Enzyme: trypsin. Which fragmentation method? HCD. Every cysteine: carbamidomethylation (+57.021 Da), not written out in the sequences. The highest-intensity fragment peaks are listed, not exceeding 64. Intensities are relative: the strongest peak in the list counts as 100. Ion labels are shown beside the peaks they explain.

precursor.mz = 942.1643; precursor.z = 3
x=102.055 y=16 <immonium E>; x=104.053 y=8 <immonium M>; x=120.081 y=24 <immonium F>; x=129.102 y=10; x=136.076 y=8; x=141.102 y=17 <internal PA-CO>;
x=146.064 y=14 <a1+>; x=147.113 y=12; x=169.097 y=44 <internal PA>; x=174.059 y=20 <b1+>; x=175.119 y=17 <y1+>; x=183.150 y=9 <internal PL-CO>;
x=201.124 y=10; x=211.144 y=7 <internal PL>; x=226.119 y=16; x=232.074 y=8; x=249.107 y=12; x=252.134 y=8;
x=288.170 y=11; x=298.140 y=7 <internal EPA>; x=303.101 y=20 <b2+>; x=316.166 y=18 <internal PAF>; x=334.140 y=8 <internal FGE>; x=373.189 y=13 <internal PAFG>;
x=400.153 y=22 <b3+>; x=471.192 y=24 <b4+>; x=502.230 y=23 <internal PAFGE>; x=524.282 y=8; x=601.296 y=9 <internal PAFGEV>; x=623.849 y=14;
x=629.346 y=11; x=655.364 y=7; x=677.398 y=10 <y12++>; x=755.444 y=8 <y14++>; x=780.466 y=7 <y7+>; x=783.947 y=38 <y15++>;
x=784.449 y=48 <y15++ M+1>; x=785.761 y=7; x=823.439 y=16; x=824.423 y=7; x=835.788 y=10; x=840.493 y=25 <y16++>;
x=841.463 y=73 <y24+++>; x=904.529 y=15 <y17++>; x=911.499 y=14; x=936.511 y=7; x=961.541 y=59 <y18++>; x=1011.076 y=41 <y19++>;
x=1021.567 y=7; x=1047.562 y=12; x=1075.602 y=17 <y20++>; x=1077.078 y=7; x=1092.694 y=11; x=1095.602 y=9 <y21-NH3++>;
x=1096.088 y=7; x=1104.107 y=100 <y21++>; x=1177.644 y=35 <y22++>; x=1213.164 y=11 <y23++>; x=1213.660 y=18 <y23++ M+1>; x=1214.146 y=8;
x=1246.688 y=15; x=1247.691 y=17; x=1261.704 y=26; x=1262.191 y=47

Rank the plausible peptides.
[Acetyl]-MEPAFGEVNQLGGVFVNGRPLPNAIR [probable, 90%]